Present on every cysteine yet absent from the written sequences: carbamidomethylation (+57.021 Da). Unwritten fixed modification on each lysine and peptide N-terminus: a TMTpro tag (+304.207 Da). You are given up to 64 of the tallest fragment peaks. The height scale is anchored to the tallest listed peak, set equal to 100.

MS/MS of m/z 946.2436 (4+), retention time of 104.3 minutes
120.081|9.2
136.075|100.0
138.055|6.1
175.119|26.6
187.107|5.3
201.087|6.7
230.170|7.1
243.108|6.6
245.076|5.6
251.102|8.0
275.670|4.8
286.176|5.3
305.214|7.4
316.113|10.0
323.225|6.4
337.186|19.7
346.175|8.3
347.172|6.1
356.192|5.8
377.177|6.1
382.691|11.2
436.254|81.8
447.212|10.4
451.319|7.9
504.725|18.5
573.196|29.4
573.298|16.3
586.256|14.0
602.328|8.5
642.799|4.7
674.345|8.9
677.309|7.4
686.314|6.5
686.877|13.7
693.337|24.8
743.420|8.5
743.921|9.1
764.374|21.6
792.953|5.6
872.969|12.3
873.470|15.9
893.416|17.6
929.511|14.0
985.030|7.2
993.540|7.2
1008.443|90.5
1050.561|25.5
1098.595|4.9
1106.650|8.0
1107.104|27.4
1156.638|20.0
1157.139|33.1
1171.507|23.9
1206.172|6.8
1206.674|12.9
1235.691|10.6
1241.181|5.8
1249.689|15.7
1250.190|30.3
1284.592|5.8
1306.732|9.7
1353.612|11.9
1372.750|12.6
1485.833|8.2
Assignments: y1 (175.12), y3 (377.18), y5 (573.30), y6 (674.35), y7 (1106.65), y8 (1235.69), y9 (1372.75), y9^2+ (686.88), y10 (1485.83), y10^2+ (743.42), y11^2+ (792.95), y12^2+ (872.97), y13^2+ (929.51), y14^2+ (993.54), y15^2+ (1050.56), y16^2+ (1107.10), y17^2+ (1156.64), y18^2+ (1206.17), y19^2+ (1249.69), b1 (436.25), b3 (693.34), b4 (764.37), b5 (893.42), b6 (1008.44), b7 (1171.51), b8 (1284.59), y14-NH3^2+ (985.03), y16-NH3^2+ (1098.60), y19-NH3^2+ (1241.18), b9-H2O (1353.61), internal SV (187.11), internal AE (201.09), internal NQ (243.11), internal ED (245.08), internal SVV (286.18), internal AED (316.11), internal LNQ (356.19), internal PCAED (573.20), Y immonium (136.08), cleaved tag (305.21), y10^2+ isotope (743.92), y12^2+ isotope (873.47), y17^2+ isotope (1157.14), y18^2+ isotope (1206.67), y19^2+ isotope (1250.19)
First choice: MPCAEDYLSVVLNQLCVLHEKTPVSDR
Certainty: 99%
Close rivals: none close
Elemental formula: C152[13C]14H271N39[15N]4O50S3 | Calculated monoisotopic mass: 3780.9498 Da | Explained intensity: 83% | Backbone bonds with an ion: 23 of 26 | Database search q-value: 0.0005 | Source protein: Albumin (ALB, P02768) | Position in protein: 470-496 | Species: Homo sapiens

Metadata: The sample under study is from Homo sapiens. The enzyme used for digestion was trypsin. Spectra were recorded on Orbitrap Exploris 480 using HCD fragmentation.